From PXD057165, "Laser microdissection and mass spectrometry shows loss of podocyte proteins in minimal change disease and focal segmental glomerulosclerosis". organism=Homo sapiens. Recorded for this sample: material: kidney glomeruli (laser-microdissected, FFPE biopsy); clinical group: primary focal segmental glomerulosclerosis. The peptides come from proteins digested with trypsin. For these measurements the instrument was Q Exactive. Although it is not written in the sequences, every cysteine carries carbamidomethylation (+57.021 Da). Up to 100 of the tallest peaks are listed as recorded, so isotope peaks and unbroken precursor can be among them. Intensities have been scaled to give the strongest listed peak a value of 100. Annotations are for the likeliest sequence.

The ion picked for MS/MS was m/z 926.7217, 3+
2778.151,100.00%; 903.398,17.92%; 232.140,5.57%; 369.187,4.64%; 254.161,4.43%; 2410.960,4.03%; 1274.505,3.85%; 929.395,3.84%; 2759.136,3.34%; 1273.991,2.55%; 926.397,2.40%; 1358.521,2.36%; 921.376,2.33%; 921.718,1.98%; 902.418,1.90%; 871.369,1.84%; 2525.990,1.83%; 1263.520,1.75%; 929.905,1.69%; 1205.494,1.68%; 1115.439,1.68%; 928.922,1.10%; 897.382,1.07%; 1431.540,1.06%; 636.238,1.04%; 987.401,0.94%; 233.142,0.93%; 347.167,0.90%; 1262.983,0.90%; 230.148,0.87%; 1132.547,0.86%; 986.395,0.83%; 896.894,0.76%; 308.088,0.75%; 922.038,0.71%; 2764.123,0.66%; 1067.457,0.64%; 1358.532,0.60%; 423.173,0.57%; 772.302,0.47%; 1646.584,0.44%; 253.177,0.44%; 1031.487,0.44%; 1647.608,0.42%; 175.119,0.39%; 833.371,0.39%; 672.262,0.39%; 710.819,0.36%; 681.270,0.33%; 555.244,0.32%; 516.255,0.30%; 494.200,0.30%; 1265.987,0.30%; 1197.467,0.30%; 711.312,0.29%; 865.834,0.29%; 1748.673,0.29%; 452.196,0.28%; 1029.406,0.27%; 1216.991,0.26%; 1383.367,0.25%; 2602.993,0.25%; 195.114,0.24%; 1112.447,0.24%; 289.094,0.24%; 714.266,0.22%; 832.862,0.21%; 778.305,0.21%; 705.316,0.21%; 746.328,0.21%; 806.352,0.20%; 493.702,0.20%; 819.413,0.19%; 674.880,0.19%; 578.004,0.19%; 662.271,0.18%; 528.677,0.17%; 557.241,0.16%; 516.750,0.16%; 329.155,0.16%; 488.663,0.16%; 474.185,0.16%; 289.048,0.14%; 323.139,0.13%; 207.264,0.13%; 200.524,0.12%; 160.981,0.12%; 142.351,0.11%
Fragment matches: y1 +R 175.12, y2 +G 232.14, y3 +N(+0.98) 347.17, y5 +CE 636.24, y8 +PGI 903.40, y8++ 452.20, y9 +K 1031.49, y10 +T 1132.55, y12++ +CQ 710.82, y19++ 1112.45, y21++ +GE 1205.49, b2 +RP 254.16, b3 +D 369.19, b7 772.30, b8 +V 871.37, b9 +D 986.40, b9++ 493.70, b10 +E 1115.44, b12 +NE 1358.52, y3-H2O 329.16, p 2778.15, PGICEN(+0.98) internal 672.26, y2 M+1 233.14, b9 M+1 987.40
Proposed sequence: RPDGEGCVDENECQTKPGICEN(+0.98)GR, 90%
Modified residues: deamidation on N22; Molecular formula: C107H172N36O45S3; Monoisotopic mass: 2777.1439 Da; Precursor mass error: -0.2 ppm; Bond coverage: 15 of 23; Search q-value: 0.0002; Taxon: Homo sapiens; Neutral mass: 2777.143 Da